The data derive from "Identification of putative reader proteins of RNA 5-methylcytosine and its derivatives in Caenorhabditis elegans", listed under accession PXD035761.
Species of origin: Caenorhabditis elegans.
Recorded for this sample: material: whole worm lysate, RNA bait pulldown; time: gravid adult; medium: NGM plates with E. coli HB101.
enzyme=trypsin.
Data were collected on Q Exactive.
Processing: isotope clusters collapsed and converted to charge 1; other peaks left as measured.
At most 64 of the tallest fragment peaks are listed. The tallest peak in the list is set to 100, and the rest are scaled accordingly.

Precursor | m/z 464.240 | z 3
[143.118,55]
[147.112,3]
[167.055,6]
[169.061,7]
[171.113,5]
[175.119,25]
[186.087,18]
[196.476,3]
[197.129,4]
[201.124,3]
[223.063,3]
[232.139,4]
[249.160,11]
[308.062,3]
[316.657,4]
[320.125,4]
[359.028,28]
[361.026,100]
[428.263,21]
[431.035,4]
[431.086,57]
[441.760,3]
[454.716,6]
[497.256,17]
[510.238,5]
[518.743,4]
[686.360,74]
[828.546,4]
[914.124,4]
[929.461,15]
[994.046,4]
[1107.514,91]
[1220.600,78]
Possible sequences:
  GLLAQFEEDGRR - 99%
Intensity explained: 40%; Bond coverage: 6 of 11; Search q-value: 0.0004; Measured neutral mass: 1389.698 Da
Peak identities:
a2 143.118
b2 171.113
y1 175.119
y5^2+ 316.657
y7^2+ 454.716
y8^2+ 518.743
y9 1107.514
y10 1220.600